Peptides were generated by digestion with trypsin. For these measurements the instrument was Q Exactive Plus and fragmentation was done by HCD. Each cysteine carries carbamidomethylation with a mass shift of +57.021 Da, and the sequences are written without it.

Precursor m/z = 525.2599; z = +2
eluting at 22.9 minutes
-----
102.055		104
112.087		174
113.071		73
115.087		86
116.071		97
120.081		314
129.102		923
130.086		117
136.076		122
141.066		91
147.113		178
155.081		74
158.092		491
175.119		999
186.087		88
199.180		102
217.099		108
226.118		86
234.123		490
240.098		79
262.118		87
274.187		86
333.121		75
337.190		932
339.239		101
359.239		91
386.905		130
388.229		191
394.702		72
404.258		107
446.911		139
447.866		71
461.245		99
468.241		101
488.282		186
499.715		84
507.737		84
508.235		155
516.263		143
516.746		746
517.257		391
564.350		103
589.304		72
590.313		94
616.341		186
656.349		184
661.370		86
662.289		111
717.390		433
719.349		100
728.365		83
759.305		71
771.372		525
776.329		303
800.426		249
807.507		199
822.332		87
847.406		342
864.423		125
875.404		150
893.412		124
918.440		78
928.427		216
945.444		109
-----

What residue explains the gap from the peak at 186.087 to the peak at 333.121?
The observed gap, 147.034, agrees with the residue mass of methionine (M) with oxidation, 147.035.

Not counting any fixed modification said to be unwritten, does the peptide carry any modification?
Yes: oxidation on M3.

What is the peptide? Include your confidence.
1. NAM(+15.99)TQEAIR - 90%

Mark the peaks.
175.119 [y1], 359.239 [y3], 488.282 [y4], 616.341 [y5], 717.390 [y6], 864.423 [y7], 186.087 [b2], 333.121 [b3], 800.426 [y7-CH4SO], 918.440 [y8-NH3], 158.092 [a2], 516.746 [parent-NH3^2], 102.055 [immonium E], 112.087 [immonium R-NH3]
Likely also present: NFDRENVR (2+), giving 262.118 [b2], 274.187 [y2], 388.229 [y3], 662.289 [b5], 776.329 [b6], 875.404 [b7]